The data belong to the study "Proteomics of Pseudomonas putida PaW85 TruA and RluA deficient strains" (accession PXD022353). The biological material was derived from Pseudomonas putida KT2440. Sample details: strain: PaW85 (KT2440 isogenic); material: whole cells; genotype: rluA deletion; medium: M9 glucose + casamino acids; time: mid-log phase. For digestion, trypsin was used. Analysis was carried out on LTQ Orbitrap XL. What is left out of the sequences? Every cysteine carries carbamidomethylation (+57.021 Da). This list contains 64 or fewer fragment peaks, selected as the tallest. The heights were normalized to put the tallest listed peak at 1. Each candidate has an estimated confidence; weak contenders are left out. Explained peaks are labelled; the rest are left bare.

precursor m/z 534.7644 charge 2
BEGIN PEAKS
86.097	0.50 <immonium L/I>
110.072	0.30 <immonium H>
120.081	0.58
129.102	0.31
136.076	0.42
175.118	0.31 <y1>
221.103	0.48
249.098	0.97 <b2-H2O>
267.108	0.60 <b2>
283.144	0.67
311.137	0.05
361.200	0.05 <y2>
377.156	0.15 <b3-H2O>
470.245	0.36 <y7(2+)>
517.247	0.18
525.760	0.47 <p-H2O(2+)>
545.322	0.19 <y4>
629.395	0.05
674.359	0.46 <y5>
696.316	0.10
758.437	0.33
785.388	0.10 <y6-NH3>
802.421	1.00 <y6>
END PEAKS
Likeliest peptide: EHQEALWR [0.99]
Chemical formula: C47H69N15O14
Intensity explained: 63%
Backbone bonds with an ion: 6 of 7
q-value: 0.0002
Measured neutral mass: 1067.514 Da